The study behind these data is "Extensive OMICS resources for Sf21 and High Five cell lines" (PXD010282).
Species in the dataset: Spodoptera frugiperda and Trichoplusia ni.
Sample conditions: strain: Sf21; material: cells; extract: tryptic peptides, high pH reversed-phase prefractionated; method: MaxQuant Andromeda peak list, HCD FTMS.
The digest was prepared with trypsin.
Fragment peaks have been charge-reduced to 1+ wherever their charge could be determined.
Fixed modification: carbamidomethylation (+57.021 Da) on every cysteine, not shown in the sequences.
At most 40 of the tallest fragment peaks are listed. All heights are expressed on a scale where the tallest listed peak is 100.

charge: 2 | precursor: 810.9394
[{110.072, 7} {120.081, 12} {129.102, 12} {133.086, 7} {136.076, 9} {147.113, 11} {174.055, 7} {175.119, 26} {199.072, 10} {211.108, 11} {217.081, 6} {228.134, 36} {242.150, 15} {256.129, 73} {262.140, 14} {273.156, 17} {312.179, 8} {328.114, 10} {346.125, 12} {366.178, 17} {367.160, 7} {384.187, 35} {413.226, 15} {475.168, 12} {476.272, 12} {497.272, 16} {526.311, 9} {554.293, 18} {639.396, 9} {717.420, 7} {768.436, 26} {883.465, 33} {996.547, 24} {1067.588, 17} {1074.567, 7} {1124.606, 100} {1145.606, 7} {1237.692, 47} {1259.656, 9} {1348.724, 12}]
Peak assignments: {"y1 +R": 175.119, "y2 +H": 312.179, "y3 +T": 413.226, "y4 +L": 526.311, "y5 +L": 639.396, "y6 +E": 768.436, "y7 +D": 883.465, "y8 +I": 996.547, "y9 +A": 1067.588, "y10 +G": 1124.606, "y11 +L": 1237.692, "b2 +[Formyl]-NI": 256.129, "b3 +Q": 384.187, "b4 +L": 497.272, "b5 +G": 554.293, "y12-NH3": 1348.724, "b3-H2O": 366.178, "b3-NH3": 367.160, "a2": 228.134, "int(IQ)": 242.150, "Imm-H": 110.072}
Suggested sequence: [Formyl]-NIQLGAIDELLTHR [85%]
Modifications: formylation on the N-terminus; Formula: C70H117N21O23; Calculated monoisotopic mass: 1619.8631 Da; Intensity explained: 74%; Cleavages seen: 12 of 13; Stretches of unproven order: N1-I2